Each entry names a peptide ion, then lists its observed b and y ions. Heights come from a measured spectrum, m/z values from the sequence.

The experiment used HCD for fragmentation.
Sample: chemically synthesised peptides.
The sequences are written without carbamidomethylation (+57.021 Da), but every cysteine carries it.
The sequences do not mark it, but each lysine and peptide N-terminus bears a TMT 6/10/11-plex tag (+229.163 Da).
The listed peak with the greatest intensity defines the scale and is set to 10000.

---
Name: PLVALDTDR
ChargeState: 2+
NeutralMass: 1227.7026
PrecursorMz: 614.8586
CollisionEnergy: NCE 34
mzs: [175.119, 290.146, 327.223, 391.194, 440.307, 506.221, 539.375, 610.413, 619.305, 690.342, 723.497, 789.410, 838.524, 902.494, 939.571, 1054.598]
intensities: [8799, 300, 200, 10000, 2400, 500, 3201, 3101, 400, 1400, 1400, 1000, 5698, 700, 300, 2500]
ion: ["y1", "y2", "b1", "y3", "b2", "y4", "b3", "b4", "y5", "y6", "b5", "y7", "b6", "y8", "b7", "b8"]

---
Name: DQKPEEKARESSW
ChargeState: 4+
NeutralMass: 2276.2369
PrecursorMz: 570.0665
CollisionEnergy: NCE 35
mzs: [205.097, 292.129, 345.197, 415.760, 514.975, 528.808, 538.654, 546.804, 593.329, 602.337, 611.325, 645.023, 724.373]
intensities: [2222, 2222, 7778, 4443, 2222, 2222, 1111, 2222, 1111, 1111, 2222, 10000, 3333]
ion: ["y1", "y2", "b1", "b3²⁺", "b7³⁺", "b5²⁺", "b8³⁺", "y7²⁺", "b6²⁺", "y11³⁺", "y8²⁺", "y12³⁺", "y10²⁺"]

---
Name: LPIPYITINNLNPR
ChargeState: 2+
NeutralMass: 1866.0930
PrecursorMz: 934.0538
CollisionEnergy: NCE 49
mzs: [175.119, 272.172, 343.254, 386.215, 440.307, 471.262, 499.299, 553.391, 613.342, 727.385, 813.507, 840.469, 941.516, 1054.600, 1217.664, 1314.716, 1524.853]
intensities: [1899, 3101, 10000, 600, 3101, 700, 600, 2500, 500, 600, 900, 500, 600, 500, 300, 800, 400]
ion: ["y1", "y2", "b1", "y3", "b2", "y8²⁺", "y4", "b3", "y5", "y6", "b5", "y7", "y8", "y9", "y10", "y11", "y13"]

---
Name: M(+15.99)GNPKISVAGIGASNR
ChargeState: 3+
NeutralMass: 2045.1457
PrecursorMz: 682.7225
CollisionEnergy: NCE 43
mzs: [175.119, 289.162, 376.194, 377.206, 447.231, 501.794, 504.252, 548.270, 558.336, 601.852, 617.337, 651.386, 674.358, 686.905, 701.422, 715.416, 745.395, 749.949, 806.970, 835.481, 835.987, 844.464, 931.496, 1044.580, 1669.955]
intensities: [10000, 1300, 1400, 600, 900, 800, 3101, 900, 300, 600, 1000, 900, 3101, 400, 300, 700, 4199, 4399, 500, 2700, 1700, 2000, 4800, 2400, 400]
ion: ["y1", "y2", "y3", "b1", "y4", "b5²⁺", "y5", "b3", "b6²⁺", "b7²⁺", "y6", "b8²⁺", "y7", "b9²⁺", "y12²⁺", "b10²⁺", "y8", "y13²⁺", "y14²⁺", "y15²⁺", "b13²⁺", "y9", "y10", "y11", "y15"]

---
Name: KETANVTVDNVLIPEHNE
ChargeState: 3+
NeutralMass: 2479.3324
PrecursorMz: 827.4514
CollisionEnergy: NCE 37
mzs: [148.060, 262.103, 294.218, 358.739, 399.162, 409.263, 444.781, 501.803, 528.205, 551.337, 587.428, 601.861, 625.258, 651.395, 708.909, 716.471, 738.342, 765.930, 815.464, 817.518, 872.006, 888.555, 1002.598, 1101.667, 1202.714, 1301.783, 1416.810, 1530.853]
intensities: [100, 1100, 200, 900, 5298, 1100, 1500, 8101, 500, 4600, 600, 6201, 4500, 2000, 10000, 400, 400, 8799, 2700, 300, 500, 400, 900, 600, 300, 200, 200, 100]
ion: ["y1", "y2", "b1²⁺", "b2²⁺", "y3", "b3²⁺", "b4²⁺", "b5²⁺", "y4", "b6²⁺", "b1", "b7²⁺", "y5", "b8²⁺", "b9²⁺", "b2", "y6", "b10²⁺", "b11²⁺", "b3", "b12²⁺", "b4", "b5", "b6", "b7", "b8", "b9", "b10"]

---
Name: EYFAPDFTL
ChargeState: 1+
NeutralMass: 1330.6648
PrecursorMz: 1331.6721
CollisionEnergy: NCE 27
mzs: [359.213, 522.276, 592.298, 663.335, 669.345, 740.382, 837.434, 952.461, 973.467, 1099.530, 1200.578]
intensities: [1000, 1700, 1000, 400, 3899, 10000, 200, 3201, 200, 1400, 1300]
ion: ["b1", "b2", "y5", "y6", "b3", "b4", "b5", "b6", "y8", "b7", "b8"]